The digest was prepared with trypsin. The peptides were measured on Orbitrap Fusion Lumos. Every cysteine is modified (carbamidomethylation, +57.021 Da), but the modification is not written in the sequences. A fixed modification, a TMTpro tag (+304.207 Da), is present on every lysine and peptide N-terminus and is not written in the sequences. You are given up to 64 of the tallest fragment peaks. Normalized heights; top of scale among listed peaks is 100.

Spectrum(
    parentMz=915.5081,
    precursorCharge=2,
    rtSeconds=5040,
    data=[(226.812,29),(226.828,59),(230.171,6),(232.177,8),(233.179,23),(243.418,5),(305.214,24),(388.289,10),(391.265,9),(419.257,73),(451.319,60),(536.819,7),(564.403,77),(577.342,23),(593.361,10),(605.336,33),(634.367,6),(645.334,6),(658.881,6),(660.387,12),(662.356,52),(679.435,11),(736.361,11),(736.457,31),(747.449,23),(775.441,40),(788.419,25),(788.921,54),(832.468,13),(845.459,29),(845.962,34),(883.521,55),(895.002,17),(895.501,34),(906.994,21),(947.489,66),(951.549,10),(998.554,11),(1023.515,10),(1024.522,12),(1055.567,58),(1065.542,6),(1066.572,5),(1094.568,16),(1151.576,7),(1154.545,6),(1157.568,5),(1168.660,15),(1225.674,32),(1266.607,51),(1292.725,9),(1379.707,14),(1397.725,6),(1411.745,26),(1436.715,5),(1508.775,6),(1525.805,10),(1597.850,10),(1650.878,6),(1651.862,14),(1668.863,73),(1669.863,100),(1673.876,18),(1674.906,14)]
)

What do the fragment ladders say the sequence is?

Neutral mass 1829.002 Da (precursor m/z 915.5081, 2+).

The y-ion series, read from the C-terminus, with a start of 19.018 (water plus a proton):
y1 451.319: +432.301 = K(+304.21)
y2 564.403: +113.084 = L/I
y3 679.435: +115.032 = D
y4 736.457: +57.022 = G
y5 883.521: +147.064 = F
y6 998.554: +115.033 = D
y7 1055.567: +57.013 = G
y8 1168.660: +113.093 = L/I
y9 1225.674: +57.014 = G
y10 1411.745: +186.071 = W
Delta (MH+ - last y): 418.26 = N with the terminal +304.21

b-ion ladder, read starting at the N-terminus, from a single proton (1.007):
b1 419.257: +418.250 = N with the terminal +304.21
b2 605.336: +186.079 = W
b3 662.356: +57.020 = G
b4 775.441: +113.085 = L/I
b5 832.468: +57.027 = G
b6 947.489: +115.021 = D
b7 1094.568: +147.079 = F
b8 1151.576: +57.008 = G
b9 1266.607: +115.031 = D
b10 1379.707: +113.100 = L/I
Mass difference, last b ion to MH+ minus H2O: 432.29 = K(+304.21)

Sequence matched: NWGIGDFGDLK (theoretical mass 1828.997 Da). Note that the steps do not separate L from I.

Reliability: 0.99
Assignments: y2 564.403, b1 419.257, b6 947.489, y1 451.319, y7 1055.567, y5 883.521, b3 662.356, b9 1266.607, b4 775.441, b2 605.336, y9 1225.674, y4 736.457, y10 1411.745, whole tag 305.214, a2 577.342, a4 747.449, p-NH3²⁺ 906.994, b7 1094.568, y8 1168.660, b10 1379.707, b5 832.468, y6 998.554, y3 679.435, a1 391.265, b8 1151.576, a3 634.367, b3-NH3 645.334